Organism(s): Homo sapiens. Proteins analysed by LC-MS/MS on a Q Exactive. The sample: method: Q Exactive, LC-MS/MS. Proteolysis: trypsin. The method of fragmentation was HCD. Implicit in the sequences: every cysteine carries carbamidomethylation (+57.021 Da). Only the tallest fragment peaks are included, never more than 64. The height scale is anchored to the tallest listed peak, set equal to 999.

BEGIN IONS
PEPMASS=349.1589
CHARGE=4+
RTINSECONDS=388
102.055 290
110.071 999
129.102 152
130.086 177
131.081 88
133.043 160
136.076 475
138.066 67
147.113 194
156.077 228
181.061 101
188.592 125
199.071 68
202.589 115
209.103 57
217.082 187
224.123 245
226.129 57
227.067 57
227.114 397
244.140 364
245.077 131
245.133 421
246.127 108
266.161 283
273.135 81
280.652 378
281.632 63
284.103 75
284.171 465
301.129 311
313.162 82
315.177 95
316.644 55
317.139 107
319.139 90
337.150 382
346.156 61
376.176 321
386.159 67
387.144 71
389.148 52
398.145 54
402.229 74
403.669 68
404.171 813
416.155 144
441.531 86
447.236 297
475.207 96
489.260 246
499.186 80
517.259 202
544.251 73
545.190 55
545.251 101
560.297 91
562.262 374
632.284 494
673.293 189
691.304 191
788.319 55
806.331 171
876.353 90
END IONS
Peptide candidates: {"ASRCLDEN(deam)YHK": "high, 99%"}
Molecular formula: C57H88N18O21S
Precursor mass error: -1.9 ppm
Share of listed intensity explained: 56%
Source protein: Homogentisate 1,2-dioxygenase (HGD, Q93099)
Taxon: Homo sapiens
Assigned peaks: 102.06 -> immonium E, 110.07 -> immonium H, 129.10 -> y1-H2O, 130.09 -> y1-NH3, 131.08 -> a2, 133.04 -> immonium C(cam), 136.08 -> immonium Y, 147.11 -> y1, 224.12 -> y3++, 266.16 -> y2-H2O, 281.63 -> y4++, 284.17 -> y2, 315.18 -> b3, 337.15 -> y5-H2O++, 346.16 -> y5++, 386.16 -> int(SRC-H2O), 389.15 -> int(CLD), 403.67 -> y6++, 404.17 -> int(SRC), 416.16 -> int(N(deam)YH), 441.53 -> y10+++, 447.24 -> y3, 475.21 -> b4, 544.25 -> y4-H2O, 545.25 -> int(RCLD), 562.26 -> y4, 673.29 -> y5-H2O, 691.30 -> y5, 788.32 -> y6-H2O, 806.33 -> y6